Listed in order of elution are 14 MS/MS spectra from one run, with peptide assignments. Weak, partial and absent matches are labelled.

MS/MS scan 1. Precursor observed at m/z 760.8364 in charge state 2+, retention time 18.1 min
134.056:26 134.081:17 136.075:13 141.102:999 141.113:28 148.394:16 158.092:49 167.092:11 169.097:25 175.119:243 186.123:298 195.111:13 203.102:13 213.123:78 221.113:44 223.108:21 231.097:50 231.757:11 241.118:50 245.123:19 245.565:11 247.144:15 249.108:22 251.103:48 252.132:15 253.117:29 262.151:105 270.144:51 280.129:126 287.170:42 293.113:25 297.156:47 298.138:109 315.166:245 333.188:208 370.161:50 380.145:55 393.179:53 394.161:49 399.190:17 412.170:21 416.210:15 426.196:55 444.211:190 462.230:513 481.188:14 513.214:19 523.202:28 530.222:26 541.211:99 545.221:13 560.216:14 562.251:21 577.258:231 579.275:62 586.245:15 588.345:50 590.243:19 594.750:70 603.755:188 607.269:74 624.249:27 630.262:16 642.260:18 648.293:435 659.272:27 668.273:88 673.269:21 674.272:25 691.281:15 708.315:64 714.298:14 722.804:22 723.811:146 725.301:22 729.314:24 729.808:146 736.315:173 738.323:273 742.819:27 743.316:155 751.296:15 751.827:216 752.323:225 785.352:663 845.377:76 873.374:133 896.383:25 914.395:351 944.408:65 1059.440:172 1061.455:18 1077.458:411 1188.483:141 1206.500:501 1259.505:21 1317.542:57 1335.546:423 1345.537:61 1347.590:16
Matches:
1) K(+58.01)QEYEHADEASR	leaning
Precursor neutral mass: 1519.658 Da
Annotated peaks:
y1 175.119
y2 262.151
y3 333.188
y4 462.230
y5 577.258
y6 648.293
y7 785.352
y7^2 393.179
y8 914.395
y9 1077.458
y10 1206.500
y10^2 603.755
b2 315.166
b3 444.211
b4 607.269
b5 736.315
b6 873.374
b7 944.408
b8 1059.440
b8^2 530.222
b9 1188.483
b9^2 594.750
b10 1259.505
b10^2 630.262
y1-17 158.092
y2-17 245.123
y8-18 896.383
y11-17 1317.542
y11-17^2 659.272
b2-18 297.156
b2-17 298.138
b3-18 426.196
b4-17 590.243
a2 287.170
a3 416.210
a4 579.275
a5 708.315
a6 845.377
p-18^2 751.827
p-17^2 752.323
internal-EY 293.113
immonium Y 136.075

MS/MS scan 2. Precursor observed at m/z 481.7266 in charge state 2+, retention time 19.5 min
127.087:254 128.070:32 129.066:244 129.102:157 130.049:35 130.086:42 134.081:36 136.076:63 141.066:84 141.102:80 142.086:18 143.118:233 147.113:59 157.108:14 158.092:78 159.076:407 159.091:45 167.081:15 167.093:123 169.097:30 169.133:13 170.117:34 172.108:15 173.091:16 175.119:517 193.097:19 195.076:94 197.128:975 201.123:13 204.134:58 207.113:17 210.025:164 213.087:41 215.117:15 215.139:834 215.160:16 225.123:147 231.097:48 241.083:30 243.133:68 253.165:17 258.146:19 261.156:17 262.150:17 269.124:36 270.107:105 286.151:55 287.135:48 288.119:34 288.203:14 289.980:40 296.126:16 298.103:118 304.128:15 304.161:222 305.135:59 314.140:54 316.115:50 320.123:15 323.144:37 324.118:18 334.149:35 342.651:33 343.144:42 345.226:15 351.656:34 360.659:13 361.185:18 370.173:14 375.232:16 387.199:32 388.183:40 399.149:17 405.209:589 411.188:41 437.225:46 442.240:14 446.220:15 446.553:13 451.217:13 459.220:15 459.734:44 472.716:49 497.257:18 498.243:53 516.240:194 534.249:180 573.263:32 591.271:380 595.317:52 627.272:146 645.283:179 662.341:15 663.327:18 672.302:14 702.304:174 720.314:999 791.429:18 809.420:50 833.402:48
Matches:
1) EIE(+57.02)ETER	tentative
2) EIEE(+57.02)TER	doubtful
Precursor neutral mass: 961.439 Da
Annotated peaks (best match):
y1 175.119
y2 304.161
y3 405.209
y4 534.249
y5 720.314
y5^2 360.659
y6 833.402
b2 243.133
y1-18 157.108
y1-17 158.092
y2-18 286.151
y2-17 287.135
y3-18 387.199
y3-17 388.183
y4-18 516.240
y5-18 702.304
y5-18^2 351.656
b2-18 225.123
b3-18 411.188
a2 215.139
p-18^2 472.716
internal-ET-18 213.087
internal-ET 231.097
internal-E(+57.02)E-28 288.119
internal-E(+57.02)E-18 298.103
internal-E(+57.02)E 316.115

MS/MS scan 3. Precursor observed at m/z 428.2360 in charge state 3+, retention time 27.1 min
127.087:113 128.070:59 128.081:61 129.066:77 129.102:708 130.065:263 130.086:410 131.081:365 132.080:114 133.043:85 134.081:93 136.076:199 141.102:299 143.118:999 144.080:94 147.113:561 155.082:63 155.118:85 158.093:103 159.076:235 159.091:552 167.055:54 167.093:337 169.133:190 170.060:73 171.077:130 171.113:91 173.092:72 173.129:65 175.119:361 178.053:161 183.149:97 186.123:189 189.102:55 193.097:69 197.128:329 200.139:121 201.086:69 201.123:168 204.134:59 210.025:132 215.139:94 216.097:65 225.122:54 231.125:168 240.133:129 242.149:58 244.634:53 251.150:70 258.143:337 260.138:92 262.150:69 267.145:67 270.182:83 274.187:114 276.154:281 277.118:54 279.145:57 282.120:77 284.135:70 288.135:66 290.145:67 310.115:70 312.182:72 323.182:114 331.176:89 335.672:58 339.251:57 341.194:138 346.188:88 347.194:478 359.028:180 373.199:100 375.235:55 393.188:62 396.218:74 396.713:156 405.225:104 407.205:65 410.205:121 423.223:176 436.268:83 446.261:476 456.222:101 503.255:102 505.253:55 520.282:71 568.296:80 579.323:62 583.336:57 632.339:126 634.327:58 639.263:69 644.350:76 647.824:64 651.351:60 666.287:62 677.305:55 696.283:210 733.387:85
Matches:
1) K(+57.02)HINTWVAEK	doubtful
2) (+57.02)-KHINTWVAEK	doubtful
3) KH(+57.02)INTWVAEK	doubtful
Precursor neutral mass: 1281.686 Da
Annotated peaks (best match):
y1 147.113
y2 276.154
y3 347.194
y4 446.261
y5 632.339
y6 733.387
b2 323.182
b3 436.268
b5 651.351
y1-18 129.102
y1-17 130.086
y2-18 258.143
b4-17^2 267.145
b5-17 634.327
immonium W 159.091

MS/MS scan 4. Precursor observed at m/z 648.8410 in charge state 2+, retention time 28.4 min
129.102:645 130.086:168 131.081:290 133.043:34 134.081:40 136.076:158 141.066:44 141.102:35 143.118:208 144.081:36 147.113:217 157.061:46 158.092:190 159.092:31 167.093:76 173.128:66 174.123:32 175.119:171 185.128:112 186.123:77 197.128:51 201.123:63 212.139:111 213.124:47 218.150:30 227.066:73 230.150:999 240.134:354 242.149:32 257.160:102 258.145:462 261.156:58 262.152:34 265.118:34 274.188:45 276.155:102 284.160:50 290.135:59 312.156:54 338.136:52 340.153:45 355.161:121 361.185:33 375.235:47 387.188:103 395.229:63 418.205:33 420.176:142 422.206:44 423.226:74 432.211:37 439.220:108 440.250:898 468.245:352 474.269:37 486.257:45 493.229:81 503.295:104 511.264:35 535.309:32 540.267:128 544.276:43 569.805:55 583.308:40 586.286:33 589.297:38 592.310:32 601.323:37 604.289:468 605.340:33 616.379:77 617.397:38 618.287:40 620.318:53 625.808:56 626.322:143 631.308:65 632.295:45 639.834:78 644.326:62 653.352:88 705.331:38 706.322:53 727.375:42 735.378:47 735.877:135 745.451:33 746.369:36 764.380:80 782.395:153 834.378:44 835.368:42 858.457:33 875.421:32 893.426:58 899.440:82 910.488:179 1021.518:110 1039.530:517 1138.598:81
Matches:
1) (+57.02)-TVEKELTYEK	fairly confident
Precursor neutral mass: 1295.667 Da
Annotated peaks:
y1 147.113
y2 276.155
y3 439.220
y4 540.267
y5 653.352
y6 782.395
y7 910.488
y8 1039.530
y9 1138.598
y9^2 569.805
b2 258.145
b3 387.188
b5 644.326
b7 858.457
b8 1021.518
b8^2 511.264
y1-18 129.102
y1-17 130.086
y6-18 764.380
b2-18 240.134
a1 131.081
a2 230.150
p-18^2 639.834
internal-TY 265.118
internal-VEKE 486.257
immonium Y 136.076

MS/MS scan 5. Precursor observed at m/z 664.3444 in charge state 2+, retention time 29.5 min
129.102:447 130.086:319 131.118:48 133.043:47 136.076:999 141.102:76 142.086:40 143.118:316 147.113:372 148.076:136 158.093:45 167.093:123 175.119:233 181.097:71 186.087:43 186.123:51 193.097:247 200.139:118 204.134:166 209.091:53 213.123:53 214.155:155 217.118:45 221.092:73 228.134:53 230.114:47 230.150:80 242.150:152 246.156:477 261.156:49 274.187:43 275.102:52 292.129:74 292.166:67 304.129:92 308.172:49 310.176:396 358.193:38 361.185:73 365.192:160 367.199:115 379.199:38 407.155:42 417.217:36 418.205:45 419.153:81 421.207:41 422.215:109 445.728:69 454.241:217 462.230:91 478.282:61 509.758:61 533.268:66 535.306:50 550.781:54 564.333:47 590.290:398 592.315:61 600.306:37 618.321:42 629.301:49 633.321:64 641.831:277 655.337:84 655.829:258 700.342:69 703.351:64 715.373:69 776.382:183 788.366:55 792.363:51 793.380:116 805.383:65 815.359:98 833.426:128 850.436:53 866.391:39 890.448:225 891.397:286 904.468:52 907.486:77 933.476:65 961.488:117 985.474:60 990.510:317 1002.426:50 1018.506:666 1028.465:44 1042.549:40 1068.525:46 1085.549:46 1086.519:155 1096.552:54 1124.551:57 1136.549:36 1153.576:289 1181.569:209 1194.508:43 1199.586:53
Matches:
1) (+42.01)-SIQVEHPAGGYK	fairly confident
Precursor neutral mass: 1326.674 Da
Annotated peaks:
y1 147.113
y2 310.176
y3 367.199
y6 592.315
y7^2 365.192
y10 1085.549
b7 833.426
b7^2 417.217
b8 904.468
b9 961.488
b10 1018.506
b10^2 509.758
b11 1181.569
y1-18 129.102
y1-17 130.086
y8-17^2 421.207
y10-17 1068.525
a10 990.510
a11 1153.576
p-18^2 655.337
p-17^2 655.829
immonium Y 136.076

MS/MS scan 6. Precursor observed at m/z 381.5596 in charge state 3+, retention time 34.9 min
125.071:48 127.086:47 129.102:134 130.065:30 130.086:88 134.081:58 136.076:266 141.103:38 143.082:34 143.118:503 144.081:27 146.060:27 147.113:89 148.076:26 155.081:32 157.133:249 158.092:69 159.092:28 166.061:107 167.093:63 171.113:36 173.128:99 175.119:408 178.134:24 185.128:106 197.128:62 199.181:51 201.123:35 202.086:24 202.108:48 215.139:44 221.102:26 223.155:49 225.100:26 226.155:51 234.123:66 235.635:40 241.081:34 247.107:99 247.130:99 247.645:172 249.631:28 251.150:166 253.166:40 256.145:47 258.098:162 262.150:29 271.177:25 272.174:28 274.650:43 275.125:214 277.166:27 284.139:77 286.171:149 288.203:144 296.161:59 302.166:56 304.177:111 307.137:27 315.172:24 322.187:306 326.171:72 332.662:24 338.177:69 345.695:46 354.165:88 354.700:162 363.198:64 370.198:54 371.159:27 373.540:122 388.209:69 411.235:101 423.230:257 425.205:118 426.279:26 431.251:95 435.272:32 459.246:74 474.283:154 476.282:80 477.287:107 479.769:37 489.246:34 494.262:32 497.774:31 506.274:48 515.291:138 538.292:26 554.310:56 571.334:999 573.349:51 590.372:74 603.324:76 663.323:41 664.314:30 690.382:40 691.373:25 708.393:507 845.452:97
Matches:
1) IAIHHPWIR	confident
Precursor neutral mass: 1141.657 Da
Peptide ends: one end was not made by the enzyme
Annotated peaks:
y1 175.119
y2 288.203
y3 474.283
y4 571.334
y4^2 286.171
y5 708.393
y5^2 354.700
y6 845.452
y6^2 423.230
y7^2 479.769
y8^2 515.291
b2 185.128
b4 435.272
y1-17 158.092
y2-17 271.177
y5-17 691.373
a2 157.133
internal-AIH 322.187
internal-IHH 388.209
internal-AIHH 459.246
immonium W 159.092

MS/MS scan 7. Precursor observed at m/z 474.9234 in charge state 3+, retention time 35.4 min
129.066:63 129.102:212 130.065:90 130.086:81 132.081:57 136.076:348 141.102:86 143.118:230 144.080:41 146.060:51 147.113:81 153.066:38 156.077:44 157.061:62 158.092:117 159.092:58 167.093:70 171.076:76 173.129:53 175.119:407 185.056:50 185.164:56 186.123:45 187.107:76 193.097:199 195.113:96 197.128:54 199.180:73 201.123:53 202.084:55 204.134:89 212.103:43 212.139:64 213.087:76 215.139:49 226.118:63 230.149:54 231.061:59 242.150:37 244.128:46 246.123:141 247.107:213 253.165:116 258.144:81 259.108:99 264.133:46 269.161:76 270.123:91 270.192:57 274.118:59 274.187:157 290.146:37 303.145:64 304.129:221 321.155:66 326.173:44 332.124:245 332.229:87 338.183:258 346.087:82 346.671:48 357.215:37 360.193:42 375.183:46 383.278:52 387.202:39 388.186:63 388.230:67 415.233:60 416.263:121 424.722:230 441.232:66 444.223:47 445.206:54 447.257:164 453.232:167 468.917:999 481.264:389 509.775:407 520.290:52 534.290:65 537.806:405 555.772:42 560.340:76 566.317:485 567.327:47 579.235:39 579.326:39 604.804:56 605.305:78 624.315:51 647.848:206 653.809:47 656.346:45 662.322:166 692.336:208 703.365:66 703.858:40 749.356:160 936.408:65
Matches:
1) QYLLRPQE(+57.02)YR	leaning
Precursor neutral mass: 1421.748 Da
Annotated peaks:
y1 175.119
y2 338.183
y5 749.356
y5^2 375.183
y6^2 453.232
y7^2 509.775
y8^2 566.317
y9^2 647.848
y1-17 158.092
y2-17 321.155
y6-18^2 444.223
b2-18 274.118
b3-18 387.202
b3-17 388.186
b8-18^2 534.290
a2 264.133
p-18^3 468.917
internal-LLR 383.278
immonium Y 136.076

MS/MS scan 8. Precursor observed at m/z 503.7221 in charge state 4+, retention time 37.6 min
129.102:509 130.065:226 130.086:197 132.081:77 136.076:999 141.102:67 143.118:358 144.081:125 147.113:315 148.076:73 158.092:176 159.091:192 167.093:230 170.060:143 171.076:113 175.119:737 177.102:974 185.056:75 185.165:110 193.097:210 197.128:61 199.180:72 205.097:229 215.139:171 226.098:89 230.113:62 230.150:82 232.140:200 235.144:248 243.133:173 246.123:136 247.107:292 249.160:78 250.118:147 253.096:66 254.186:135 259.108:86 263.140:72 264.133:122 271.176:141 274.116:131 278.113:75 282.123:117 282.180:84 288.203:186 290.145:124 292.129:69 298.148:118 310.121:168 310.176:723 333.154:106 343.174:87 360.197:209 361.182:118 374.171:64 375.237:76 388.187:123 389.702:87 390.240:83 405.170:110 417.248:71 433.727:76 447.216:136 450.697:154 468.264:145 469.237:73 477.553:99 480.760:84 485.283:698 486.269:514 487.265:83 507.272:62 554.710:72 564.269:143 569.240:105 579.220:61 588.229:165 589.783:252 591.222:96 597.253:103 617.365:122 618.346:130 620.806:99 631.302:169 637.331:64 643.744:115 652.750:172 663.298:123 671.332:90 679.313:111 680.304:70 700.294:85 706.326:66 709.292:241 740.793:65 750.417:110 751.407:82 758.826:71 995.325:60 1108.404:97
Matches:
1) GFQYVLEC(+57.02)DH(+57.02)HSGDYK	tentative
2) GFQYVLEC(+57.02)DHH(+57.02)SGDYK	doubtful
Precursor neutral mass: 2010.859 Da
Annotated peaks (best match):
y1 147.113
y2 310.176
y7^2 450.697
y9^2 588.229
y10^2 652.750
y11^2 709.292
y12^2 758.826
b2 205.097
b3 333.154
y1-18 129.102
y1-17 130.086
y9-18^2 579.220
y10-18^2 643.744
y11-18^2 700.294
a2 177.102
immonium Y 136.076

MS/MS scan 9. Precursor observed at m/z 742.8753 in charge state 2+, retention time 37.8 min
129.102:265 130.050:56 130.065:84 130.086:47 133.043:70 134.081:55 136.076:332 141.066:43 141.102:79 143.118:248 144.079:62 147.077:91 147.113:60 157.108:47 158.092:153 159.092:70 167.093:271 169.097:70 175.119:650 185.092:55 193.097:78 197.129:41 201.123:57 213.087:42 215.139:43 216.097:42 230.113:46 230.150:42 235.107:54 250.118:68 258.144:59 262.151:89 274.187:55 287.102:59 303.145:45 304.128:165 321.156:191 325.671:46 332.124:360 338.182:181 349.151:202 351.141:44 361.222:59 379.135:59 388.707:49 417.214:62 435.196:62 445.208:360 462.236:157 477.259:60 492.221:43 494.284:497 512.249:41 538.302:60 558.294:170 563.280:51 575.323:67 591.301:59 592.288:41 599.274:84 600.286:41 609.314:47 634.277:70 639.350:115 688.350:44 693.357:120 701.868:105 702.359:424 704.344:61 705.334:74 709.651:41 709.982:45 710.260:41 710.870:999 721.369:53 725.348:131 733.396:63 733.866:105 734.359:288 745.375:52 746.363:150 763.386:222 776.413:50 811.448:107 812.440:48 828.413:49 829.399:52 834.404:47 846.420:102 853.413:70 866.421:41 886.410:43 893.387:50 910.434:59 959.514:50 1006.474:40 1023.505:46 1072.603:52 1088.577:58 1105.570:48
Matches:
1) (+57.02)-QYLLM(+15.99)PGDYRR	tentative
Precursor neutral mass: 1483.736 Da
Annotated peaks:
y1 175.119
y3 494.284
y4 609.314
y6 763.386
y8 1023.505
b2 349.151
b3 462.236
b4 575.323
y1-18 157.108
y3-17 477.259
y4-18 591.301
y4-17 592.288
y6-18 745.375
y6-17 746.363
y7-64 846.420
y7-17 893.387
y8-64 959.514
y8-17 1006.474
b2-17 332.124
b3-17 445.208
b4-17 558.294
b5-18 704.344
b5-17 705.334
a1 158.092
a2 321.156
p-64^2 710.870
p-18^2 733.866
p-17^2 734.359
internal-DYR 435.196
internal-GDYR 492.221
immonium Y 136.076

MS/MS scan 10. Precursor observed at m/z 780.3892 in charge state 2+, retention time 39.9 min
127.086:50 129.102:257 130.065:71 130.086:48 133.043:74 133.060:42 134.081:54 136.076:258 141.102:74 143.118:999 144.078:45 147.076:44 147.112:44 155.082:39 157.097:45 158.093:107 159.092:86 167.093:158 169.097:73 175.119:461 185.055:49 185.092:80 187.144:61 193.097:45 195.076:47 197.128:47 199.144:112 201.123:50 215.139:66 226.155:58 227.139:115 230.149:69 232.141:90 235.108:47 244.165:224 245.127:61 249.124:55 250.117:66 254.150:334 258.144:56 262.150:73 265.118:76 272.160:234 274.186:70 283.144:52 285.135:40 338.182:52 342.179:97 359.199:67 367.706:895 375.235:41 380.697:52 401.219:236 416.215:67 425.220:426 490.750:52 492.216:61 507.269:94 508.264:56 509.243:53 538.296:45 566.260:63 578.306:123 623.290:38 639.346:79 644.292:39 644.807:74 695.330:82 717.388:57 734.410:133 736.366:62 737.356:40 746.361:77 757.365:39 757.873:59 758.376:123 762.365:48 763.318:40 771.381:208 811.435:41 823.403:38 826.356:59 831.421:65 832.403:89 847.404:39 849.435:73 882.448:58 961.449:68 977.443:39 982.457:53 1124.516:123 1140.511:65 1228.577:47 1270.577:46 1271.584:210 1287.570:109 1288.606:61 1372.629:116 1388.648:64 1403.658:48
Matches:
1) (+57.02)-ITFYEDRAFQGR	fairly confident
Precursor neutral mass: 1558.764 Da
Annotated peaks:
y1 175.119
y2 232.141
y4 507.269
y5 578.306
y6 734.410
y6^2 367.706
y7 849.435
y7^2 425.220
y10 1288.606
y10^2 644.807
y11^2 695.330
b2 272.160
b6 826.356
b7 982.457
y1-17 158.093
y7-18 831.421
y7-17 832.403
y7-18^2 416.215
y8-17 961.449
y9-17 1124.516
y10-17 1271.584
y11-17 1372.629
b2-18 254.150
b3-18 401.219
a1 143.118
a2 244.165
p-18^2 771.381
internal-TF 249.124
immonium Y 136.076

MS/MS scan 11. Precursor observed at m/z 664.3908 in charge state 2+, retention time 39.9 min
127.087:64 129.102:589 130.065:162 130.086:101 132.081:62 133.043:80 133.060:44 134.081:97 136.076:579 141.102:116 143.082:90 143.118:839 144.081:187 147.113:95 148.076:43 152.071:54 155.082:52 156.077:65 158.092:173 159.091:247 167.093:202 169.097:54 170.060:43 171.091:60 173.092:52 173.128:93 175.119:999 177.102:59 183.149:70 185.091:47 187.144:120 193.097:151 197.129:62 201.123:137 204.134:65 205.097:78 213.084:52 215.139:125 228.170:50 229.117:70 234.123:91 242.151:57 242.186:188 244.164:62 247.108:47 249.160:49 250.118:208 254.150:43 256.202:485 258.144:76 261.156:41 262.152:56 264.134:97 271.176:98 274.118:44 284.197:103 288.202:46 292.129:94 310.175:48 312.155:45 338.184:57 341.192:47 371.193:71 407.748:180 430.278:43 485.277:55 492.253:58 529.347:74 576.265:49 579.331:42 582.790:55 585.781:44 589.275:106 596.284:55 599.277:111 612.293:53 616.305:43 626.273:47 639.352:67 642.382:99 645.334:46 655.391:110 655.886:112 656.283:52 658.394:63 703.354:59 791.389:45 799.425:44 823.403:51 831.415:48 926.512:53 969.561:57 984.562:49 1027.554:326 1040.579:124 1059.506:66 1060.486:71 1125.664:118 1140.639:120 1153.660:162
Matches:
1) (+57.02)-LLTEREVAALR	fairly confident
Precursor neutral mass: 1326.767 Da
Annotated peaks:
y1 175.119
y2 288.202
y4 430.278
y5 529.347
y6 658.394
y7^2 407.748
y10^2 579.331
b2 284.197
b6 799.425
b8^2 485.277
b9 1040.579
b10 1153.660
y1-17 158.092
y2-17 271.176
y8-17 926.512
y9-17 1027.554
y10-17 1140.639
a1 143.118
a2 256.202
a10 1125.664
p-18^2 655.391
p-17^2 655.886
internal-VAA 242.151
internal-EVAA 371.193

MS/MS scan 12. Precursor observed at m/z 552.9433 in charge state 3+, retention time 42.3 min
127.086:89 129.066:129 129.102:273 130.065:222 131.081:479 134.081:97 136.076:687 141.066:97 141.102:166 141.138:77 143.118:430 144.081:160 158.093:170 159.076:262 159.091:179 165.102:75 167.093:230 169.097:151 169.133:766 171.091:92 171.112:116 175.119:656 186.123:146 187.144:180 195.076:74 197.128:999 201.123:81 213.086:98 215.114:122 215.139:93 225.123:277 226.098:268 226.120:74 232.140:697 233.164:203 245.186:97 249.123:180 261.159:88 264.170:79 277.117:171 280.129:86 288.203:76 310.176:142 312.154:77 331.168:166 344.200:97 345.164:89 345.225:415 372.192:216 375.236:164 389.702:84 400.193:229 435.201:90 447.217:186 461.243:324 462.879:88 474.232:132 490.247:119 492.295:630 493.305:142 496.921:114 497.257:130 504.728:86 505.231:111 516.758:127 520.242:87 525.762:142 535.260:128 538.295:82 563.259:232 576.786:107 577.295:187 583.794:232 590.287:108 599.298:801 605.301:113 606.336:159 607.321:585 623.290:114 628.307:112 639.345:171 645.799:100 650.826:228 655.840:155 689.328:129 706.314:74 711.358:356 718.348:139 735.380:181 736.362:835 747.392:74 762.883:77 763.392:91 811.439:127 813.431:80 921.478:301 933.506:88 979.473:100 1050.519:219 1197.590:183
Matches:
1) (+57.02)-LFEMTRSGAIDMTK	doubtful
2) LFE(+57.02)MTRSGAIDMTK	doubtful
Precursor neutral mass: 1655.808 Da
Annotated peaks (best match):
y5 607.321
y7 735.380
b1 171.112
b8 979.473
b8^2 490.247
b9 1050.519
b9^2 525.762
y1-18 129.102
y5-17 590.287
y6-17^2 331.168
y7-17 718.348
b9-18^2 516.758
a1 143.118

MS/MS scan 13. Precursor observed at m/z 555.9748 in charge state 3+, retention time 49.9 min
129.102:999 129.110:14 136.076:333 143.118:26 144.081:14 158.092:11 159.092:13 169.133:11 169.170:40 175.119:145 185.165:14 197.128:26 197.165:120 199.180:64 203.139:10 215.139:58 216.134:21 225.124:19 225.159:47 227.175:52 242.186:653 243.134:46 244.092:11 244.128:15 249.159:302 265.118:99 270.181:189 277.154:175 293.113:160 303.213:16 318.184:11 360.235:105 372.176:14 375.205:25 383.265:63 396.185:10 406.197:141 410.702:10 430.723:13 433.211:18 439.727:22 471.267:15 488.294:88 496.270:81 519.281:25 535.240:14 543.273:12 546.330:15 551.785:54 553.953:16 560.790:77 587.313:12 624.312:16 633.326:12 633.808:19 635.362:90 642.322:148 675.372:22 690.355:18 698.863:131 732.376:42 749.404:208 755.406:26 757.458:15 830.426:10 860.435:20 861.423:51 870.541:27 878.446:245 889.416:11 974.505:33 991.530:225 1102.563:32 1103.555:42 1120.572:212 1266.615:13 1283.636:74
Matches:
1) (+57.02)-VILYELENFQGKR	fairly confident
Precursor neutral mass: 1664.903 Da
Annotated peaks:
y1 175.119
y2 303.213
y3 360.235
y4 488.294
y5 635.362
y5^2 318.184
y6 749.404
y6^2 375.205
y7 878.446
y7^2 439.727
y8 991.530
y8^2 496.270
y9 1120.572
y9^2 560.790
y10 1283.636
y10^2 642.322
y11^2 698.863
y12^2 755.406
b2 270.181
b3 383.265
b4 546.330
b5 675.372
y1-17 158.092
y4-17 471.267
y6-17 732.376
y7-18 860.435
y7-17 861.423
y7-18^2 430.723
y8-17 974.505
y9-18 1102.563
y9-17 1103.555
y9-18^2 551.785
y10-17 1266.615
y10-17^2 633.808
y11-17^2 690.355
a1 129.102
a2 242.186
internal-IL-28 199.180
internal-EL-28 215.139
internal-EL-18 225.124
internal-IL 227.175
internal-EL 243.134
internal-EN 244.092
internal-LY-28 249.159
internal-YE-28 265.118
internal-LY 277.154
internal-YE 293.113
internal-ELE 372.176
internal-LYE 406.197
internal-ILYE 519.281
internal-YELE 535.240
immonium Y 136.076

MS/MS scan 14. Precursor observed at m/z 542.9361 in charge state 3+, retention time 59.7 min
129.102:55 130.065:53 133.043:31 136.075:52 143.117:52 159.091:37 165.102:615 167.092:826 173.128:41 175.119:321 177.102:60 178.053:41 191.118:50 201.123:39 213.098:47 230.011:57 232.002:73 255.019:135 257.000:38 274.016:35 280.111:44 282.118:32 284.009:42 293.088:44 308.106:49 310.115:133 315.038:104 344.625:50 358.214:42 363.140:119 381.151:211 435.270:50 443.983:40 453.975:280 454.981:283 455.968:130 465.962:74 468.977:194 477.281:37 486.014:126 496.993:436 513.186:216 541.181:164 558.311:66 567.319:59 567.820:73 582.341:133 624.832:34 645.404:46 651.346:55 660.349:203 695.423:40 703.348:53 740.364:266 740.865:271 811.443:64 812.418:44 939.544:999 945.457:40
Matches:
1) FC(+57.02)ADH(+57.02)PFLFFIR	leaning
Precursor neutral mass: 1625.786 Da
Annotated peaks:
y1 175.119
y3 435.270
y4 582.341
y5 695.423
y7 939.544
y8^2 567.319
y9^2 624.832
y10^2 660.349
y11^2 740.364
b2 308.106
b5^2 344.625
y10-18^2 651.346
a2 280.111
internal-PFL 358.214
internal-ADH(+57.02) 381.151
internal-C(+57.02)ADH(+57.02) 541.181
immonium C(cam) 133.043
y8^2+i 567.820
y11^2+i 740.865

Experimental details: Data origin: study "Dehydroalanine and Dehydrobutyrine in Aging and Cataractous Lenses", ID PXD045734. Sampled organism(s): Homo sapiens. Recorded for this sample: material: lens fiber cells; extract: urea-insoluble fraction; lens region: outer nucleus. Digested with trypsin. The instrument in this experiment was Q Exactive; ions were fragmented by HCD.